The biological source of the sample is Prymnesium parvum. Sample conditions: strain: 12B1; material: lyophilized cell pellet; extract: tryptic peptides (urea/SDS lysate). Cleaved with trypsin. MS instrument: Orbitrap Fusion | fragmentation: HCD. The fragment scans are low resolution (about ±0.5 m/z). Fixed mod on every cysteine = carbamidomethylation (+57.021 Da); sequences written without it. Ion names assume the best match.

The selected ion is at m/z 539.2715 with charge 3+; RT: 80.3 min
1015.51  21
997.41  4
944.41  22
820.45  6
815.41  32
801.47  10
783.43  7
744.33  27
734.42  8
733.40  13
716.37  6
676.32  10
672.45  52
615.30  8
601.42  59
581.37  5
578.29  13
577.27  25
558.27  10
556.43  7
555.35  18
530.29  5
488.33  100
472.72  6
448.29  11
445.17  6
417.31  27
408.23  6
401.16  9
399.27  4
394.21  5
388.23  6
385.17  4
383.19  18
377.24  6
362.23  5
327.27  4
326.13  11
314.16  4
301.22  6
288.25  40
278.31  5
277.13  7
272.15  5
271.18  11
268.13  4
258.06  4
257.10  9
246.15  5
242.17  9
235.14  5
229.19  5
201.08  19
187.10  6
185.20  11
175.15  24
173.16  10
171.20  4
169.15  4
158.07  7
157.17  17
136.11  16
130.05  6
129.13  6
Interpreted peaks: y1 +R (175.15), y2 +L (288.25), y3 +E (417.31), y4 +A (488.33), y5 +L (601.42), y5^2 (301.22), y6 +A (672.45), y7 +E (801.47), y7^2 (401.16), b3 +YSH (388.23), b4 +G (445.17), b5 +L (558.27), b6 +G (615.30), b7 +E (744.33), b8 +A (815.41), b8^2 (408.23), b9 +E (944.41), b9^2 (472.72), b10 +A (1015.51), y1-H2O (157.17), y2-NH3 (271.18), y7-H2O (783.43), immonium Y (136.11)
Shortlist:
* YSHGLGEAEALAELR (confidence 0.99)
Molecular formula: C70H110N20O24 | Monoisotopic mass: 1614.8002 Da | Precursor error: -4.6 ppm | Explained intensity: 62% | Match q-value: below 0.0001 | From protein: Glycine cleavage system P protein (AB1Y20_017002, A0AB34I7M3) | Location: 70-84 | Organism: Prymnesium parvum | Observed mass: 1614.793 Da | Residues whose order the peaks leave open: Y1-H3